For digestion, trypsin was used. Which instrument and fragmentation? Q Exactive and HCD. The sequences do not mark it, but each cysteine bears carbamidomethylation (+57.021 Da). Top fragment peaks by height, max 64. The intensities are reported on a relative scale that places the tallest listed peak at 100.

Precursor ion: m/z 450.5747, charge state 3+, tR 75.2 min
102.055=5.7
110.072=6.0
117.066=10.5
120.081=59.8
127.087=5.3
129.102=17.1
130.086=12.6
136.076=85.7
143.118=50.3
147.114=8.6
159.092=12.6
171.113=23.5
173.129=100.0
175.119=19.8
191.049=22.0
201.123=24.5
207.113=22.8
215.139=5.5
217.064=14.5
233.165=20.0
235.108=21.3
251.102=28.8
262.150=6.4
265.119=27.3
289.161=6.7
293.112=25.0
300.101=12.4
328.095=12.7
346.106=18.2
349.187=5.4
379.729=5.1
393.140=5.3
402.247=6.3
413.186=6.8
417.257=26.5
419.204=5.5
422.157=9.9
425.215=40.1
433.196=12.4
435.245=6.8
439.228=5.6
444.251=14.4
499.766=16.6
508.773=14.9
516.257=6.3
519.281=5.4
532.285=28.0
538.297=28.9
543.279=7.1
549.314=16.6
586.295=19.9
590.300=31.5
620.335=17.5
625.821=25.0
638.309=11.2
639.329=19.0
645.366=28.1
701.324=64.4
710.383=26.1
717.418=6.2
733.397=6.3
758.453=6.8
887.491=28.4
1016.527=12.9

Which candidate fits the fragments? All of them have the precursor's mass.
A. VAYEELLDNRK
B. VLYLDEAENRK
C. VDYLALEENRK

VAYEELLDNRK, option A. b and y ions that find a matching peak: 13 for A, 3 for B and 3 for C.

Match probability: 0.99
Identified fragments: 147.114 -> y1, 417.257 -> y3, 532.285 -> y4, 645.366 -> y5, 758.453 -> y6, 379.729 -> y6++, 887.491 -> y7, 444.251 -> y7++, 1016.527 -> y8, 508.773 -> y8++, 590.300 -> y9++, 625.821 -> y10++, 171.113 -> b2, 129.102 -> y1-H2O, 130.086 -> y1-NH3, 435.245 -> y7-H2O++, 499.766 -> y8-H2O++, 143.118 -> a2, 422.157 -> internal-YEE, 102.055 -> E immonium, 136.076 -> Y immonium